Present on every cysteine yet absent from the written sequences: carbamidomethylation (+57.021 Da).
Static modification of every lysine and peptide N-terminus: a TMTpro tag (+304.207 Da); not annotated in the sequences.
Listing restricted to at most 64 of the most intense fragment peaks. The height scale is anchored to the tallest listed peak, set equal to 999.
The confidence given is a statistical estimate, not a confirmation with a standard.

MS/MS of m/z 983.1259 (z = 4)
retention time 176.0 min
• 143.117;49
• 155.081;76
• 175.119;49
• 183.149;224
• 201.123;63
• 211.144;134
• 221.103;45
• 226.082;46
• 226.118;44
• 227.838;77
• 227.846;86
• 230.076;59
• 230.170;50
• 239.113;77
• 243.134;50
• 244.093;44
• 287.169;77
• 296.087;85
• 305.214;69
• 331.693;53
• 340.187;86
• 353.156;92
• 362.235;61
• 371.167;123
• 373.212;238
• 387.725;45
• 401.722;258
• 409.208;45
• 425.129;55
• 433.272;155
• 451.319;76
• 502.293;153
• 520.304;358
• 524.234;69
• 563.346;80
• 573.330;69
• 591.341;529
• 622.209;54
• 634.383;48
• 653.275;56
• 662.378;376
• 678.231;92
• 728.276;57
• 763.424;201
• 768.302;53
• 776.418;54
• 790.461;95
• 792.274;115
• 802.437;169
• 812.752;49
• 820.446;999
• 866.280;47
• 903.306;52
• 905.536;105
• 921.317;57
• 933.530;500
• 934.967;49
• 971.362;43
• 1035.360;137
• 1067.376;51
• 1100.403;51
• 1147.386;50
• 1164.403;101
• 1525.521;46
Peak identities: {"y3": 371.167, "y5": 678.231, "y6": 792.274, "y7": 921.317, "y8": 1035.360, "y9": 1164.403, "b1": 362.235, "b2": 433.272, "b3": 520.304, "b4": 591.341, "b5": 662.378, "b6": 763.424, "b7": 820.446, "b8": 933.530, "y3-H2O": 353.156, "y6-CH4SO": 728.276, "y7-H2O": 903.306, "y8-CH4SO": 971.362, "y9-CH4SO": 1100.403, "b3-H2O": 502.293, "b4-H2O": 573.330, "b7-H2O": 802.437, "a4": 563.346, "a5": 634.383, "a8": 905.536, "int IP-CO": 183.149, "int IP": 211.144, "int HT-H2O": 221.103, "int EN-H2O": 226.082, "int ND": 230.076, "int HT": 239.113, "int LE": 243.134, "int EN": 244.093, "int PLE": 340.187, "int PLES[Phospho]D": 622.209, "whole tag": 305.214}
Candidate sequences: {"GASAATGIPLES[Phospho]DEDS[Phospho]NDNDNDIENENCM[Oxidation]HTN": "highly likely, 90%"}
Modifications: phosphorylation on S12, phosphorylation on S16 and oxidation on M29
Elemental formula: C141[13C]7H232N42[15N]2O73P2S2
Theoretical neutral mass: 3928.4887 Da
Precursor mass error: -3.6 ppm
Explained intensity: 73%
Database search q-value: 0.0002
Protein's organism: Homo sapiens
Observed mass: 3928.474 Da
Residues whose order the peaks leave open: P9-I23, C28-M29, H30-N32

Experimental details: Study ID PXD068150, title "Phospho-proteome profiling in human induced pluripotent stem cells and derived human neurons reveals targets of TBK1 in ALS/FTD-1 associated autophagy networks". Taxonomy: Homo sapiens. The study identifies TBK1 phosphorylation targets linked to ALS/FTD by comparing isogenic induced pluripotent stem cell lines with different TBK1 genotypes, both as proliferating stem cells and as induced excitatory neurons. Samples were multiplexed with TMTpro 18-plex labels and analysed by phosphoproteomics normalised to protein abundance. Experimental condition: method: TMTpro 18-plex, Orbitrap HCD MS2. Protein digestion was performed with trypsin. Fragmentation type: HCD.